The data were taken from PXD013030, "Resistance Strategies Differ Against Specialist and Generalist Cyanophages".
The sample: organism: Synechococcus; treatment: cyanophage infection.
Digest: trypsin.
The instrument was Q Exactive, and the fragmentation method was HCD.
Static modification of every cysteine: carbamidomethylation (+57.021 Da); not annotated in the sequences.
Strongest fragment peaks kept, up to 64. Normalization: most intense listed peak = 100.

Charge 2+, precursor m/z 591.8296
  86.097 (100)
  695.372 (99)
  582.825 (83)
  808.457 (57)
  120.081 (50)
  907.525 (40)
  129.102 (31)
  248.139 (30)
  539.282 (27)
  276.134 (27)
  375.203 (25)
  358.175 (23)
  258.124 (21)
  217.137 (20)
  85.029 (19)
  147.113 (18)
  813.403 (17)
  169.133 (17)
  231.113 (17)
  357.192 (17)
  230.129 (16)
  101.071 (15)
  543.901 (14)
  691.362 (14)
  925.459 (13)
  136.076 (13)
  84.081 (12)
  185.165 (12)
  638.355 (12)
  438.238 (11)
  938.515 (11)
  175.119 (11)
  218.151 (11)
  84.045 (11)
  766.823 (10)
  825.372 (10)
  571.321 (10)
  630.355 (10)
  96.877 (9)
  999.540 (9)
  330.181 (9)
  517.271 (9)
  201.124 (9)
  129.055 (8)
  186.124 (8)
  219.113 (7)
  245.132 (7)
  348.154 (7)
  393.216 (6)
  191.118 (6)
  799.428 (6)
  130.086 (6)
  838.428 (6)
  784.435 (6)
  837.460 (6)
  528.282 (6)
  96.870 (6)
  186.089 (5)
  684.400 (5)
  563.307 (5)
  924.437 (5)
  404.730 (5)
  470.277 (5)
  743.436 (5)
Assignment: QFVIGVTGYAK (near certain, 99%)
Formula: C56H87N13O15
Calculated mass: 1181.6445 Da
Precursor error: +0.2 ppm
Intensity explained: 68%
Cleavages seen: 8 of 10
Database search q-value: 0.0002
Order not shown by the fragments: Q1-F2, G8-Y9
Peak identities: 147.113 [y1] | 218.151 [y2] | 438.238 [y4] | 539.282 [y5] | 638.355 [y6] | 695.372 [y7] | 808.457 [y8] | 404.730 [y8²⁺] | 907.525 [y9] | 276.134 [b2] | 375.203 [b3] | 129.102 [y1-H2O] | 130.086 [y1-NH3] | 201.124 [y2-NH3] | 258.124 [b2-H2O] | 357.192 [b3-H2O] | 358.175 [b3-NH3] | 470.277 [b4-H2O] | 528.282 [b5-NH3] | 784.435 [b8-H2O] | 101.071 [a1] | 248.139 [a2] | 582.825 [precursor-H2O²⁺] | 84.045 [Q-NH3 immonium] | 84.081 [K-NH3 immonium] | 86.097 [L/I immonium] | 120.081 [F immonium] | 136.076 [Y immonium]